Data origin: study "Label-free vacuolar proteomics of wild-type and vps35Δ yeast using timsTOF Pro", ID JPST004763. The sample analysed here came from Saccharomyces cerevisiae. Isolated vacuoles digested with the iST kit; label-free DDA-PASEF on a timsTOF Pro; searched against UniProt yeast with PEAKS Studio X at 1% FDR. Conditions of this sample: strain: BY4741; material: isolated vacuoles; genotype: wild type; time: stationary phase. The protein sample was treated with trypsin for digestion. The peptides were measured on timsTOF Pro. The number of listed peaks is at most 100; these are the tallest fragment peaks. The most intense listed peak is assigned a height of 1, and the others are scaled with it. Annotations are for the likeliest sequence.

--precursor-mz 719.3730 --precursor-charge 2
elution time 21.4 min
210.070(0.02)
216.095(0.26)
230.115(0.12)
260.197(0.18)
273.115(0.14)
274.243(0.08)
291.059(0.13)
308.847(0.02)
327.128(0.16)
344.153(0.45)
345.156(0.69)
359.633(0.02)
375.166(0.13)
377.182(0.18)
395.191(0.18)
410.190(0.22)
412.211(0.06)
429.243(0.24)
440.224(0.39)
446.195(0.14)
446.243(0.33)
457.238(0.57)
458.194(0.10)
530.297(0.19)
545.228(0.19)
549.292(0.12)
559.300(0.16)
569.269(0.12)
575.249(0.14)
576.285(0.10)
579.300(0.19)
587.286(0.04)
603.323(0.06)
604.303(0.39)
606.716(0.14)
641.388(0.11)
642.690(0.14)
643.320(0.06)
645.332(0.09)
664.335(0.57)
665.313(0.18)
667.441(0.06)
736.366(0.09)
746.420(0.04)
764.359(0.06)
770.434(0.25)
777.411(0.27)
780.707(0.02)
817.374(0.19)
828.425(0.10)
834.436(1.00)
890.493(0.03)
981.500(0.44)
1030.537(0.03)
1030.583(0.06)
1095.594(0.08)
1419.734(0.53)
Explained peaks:
834.436 y8
457.238 b5
664.335 y6
344.153 b4
981.500 y9
604.303 b6
777.411 y7
216.095 b2
770.434 y8-CH4SO
429.243 a5
260.197 y2
327.128 b4-NH3
273.115 b3
828.425 b9-NH3
643.320 b7-H2O
1030.583 y10-CH4SO
603.323 y12-NH3^2
587.286 b6-NH3
Sequence: NTGALFGIAM[Oxidation]DALK (99%)
Formula: C63H104N16O20S | Bonds covered: 8 of 13 | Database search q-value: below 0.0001 | Residues whose order the peaks leave open: N1-T2, A9-A12, L13-K14